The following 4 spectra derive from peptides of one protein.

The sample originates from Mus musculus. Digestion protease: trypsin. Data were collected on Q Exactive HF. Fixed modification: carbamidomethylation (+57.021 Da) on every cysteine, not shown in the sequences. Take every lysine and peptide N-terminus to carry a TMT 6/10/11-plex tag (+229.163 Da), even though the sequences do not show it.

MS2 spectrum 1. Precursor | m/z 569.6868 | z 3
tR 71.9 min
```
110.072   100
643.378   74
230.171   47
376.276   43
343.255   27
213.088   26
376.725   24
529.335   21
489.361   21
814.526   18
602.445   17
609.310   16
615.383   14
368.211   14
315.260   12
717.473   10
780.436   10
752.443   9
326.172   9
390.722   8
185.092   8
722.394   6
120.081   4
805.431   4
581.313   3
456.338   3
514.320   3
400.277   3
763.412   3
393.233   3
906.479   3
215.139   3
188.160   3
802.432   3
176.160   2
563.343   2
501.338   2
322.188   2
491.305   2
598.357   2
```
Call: IWNHLPDIIK
How sure: almost certain, 99%
Also possible: nothing close
Ion assignments: 110.072 -> H immonium, 185.092 -> int(PD-CO), 213.088 -> int(PD), 230.171 -> whole tag, 315.260 -> a1, 326.172 -> int(LPD), 343.255 -> b1, 376.276 -> y1, 390.722 -> b4++, 489.361 -> y2, 501.338 -> a2, 529.335 -> b2, 602.445 -> y3, 615.383 -> a3, 643.378 -> b3, 717.473 -> y4, 752.443 -> a4, 763.412 -> b4-NH3, 780.436 -> b4, 814.526 -> y5

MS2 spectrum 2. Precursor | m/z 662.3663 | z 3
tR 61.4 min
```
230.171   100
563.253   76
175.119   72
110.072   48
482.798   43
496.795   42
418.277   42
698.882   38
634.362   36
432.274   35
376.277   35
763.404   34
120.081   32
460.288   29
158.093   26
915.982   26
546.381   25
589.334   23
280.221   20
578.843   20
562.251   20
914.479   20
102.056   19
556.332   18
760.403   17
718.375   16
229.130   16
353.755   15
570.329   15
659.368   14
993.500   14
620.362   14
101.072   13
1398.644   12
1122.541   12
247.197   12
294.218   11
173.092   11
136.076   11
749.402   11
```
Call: KFEEFQEELTAR
How sure: almost certain, 99%
Also possible: nothing close
Ion assignments: 101.072 -> Q immonium, 102.056 -> E immonium, 120.081 -> F immonium, 158.093 -> y1-NH3, 173.092 -> int(TA), 175.119 -> y1, 229.130 -> y2-NH3, 230.171 -> whole tag, 294.218 -> b1++, 432.274 -> b3++, 460.288 -> y4, 496.795 -> b4++, 570.329 -> b5++, 589.334 -> y5, 634.362 -> b6++, 698.882 -> b7++, 718.375 -> y6, 763.404 -> b8++, 993.500 -> y8, 1122.541 -> y9, 1398.644 -> y11

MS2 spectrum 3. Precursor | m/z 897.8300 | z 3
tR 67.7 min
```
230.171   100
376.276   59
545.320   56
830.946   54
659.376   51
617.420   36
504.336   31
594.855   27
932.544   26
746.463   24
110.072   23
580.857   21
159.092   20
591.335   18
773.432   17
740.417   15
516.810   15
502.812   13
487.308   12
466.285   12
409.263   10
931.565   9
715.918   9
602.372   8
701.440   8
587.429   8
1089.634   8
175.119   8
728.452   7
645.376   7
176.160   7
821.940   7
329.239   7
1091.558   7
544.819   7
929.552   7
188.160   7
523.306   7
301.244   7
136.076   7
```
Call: KTENTGVELDDVWELQK
How sure: highly likely, 90%
Also possible: nothing close
Ion assignments: 159.092 -> W immonium, 230.171 -> whole tag, 376.276 -> y1, 409.263 -> b3++, 466.285 -> b4++, 487.308 -> y2-NH3, 504.336 -> y2, 516.810 -> b5++, 545.320 -> b6++, 587.429 -> b1, 594.855 -> b7++, 617.420 -> y3, 659.376 -> b8++, 715.918 -> b9++, 728.452 -> y4-H2O, 746.463 -> y4, 773.432 -> b10++, 821.940 -> b11-H2O++, 830.946 -> b11++, 931.565 -> b4, 932.544 -> y5, 1089.634 -> b6

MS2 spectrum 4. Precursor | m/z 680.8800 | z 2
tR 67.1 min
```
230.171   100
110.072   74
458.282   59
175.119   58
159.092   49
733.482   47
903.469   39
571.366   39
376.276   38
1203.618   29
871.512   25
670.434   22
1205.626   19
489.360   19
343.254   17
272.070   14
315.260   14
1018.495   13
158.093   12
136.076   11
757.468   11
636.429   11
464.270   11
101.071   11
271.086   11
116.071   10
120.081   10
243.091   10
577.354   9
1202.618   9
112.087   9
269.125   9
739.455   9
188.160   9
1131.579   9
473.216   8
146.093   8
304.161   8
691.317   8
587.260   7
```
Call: LDLVSNWER
How sure: almost certain, 99%
Also possible: nothing close
Ion assignments: 112.087 -> R-NH3 immonium, 158.093 -> y1-NH3, 159.092 -> W immonium, 175.119 -> y1, 230.171 -> whole tag, 304.161 -> y2, 315.260 -> a1, 343.254 -> b1, 458.282 -> b2, 473.216 -> y3-NH3, 571.366 -> b3, 587.260 -> y4-NH3, 670.434 -> b4, 691.317 -> y5, 739.455 -> b5-H2O, 757.468 -> b5, 871.512 -> b6, 903.469 -> y7, 1018.495 -> y8

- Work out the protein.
  Spectrin alpha chain, erythrocytic 1 (Spta1, P08032).